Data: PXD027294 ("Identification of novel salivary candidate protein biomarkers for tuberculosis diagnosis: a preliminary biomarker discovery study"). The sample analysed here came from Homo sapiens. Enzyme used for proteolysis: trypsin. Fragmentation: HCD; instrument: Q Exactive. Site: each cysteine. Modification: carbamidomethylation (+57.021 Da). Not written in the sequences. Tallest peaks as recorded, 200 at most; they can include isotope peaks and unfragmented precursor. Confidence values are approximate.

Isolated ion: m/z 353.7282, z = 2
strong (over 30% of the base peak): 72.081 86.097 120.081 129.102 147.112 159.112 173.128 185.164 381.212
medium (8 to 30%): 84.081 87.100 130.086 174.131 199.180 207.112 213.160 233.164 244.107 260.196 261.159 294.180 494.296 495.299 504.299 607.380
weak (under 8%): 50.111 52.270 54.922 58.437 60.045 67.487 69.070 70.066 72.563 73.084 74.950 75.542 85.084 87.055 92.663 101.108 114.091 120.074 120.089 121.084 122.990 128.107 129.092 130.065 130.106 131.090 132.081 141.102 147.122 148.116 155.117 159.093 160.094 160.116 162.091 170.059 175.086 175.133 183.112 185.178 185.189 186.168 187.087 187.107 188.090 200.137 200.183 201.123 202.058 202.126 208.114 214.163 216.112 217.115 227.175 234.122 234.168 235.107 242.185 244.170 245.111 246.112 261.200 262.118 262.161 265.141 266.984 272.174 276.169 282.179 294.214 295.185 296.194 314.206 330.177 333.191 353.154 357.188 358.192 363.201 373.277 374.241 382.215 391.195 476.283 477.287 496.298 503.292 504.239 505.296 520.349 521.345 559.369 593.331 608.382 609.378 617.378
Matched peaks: nothing assigned
Top candidate: unknown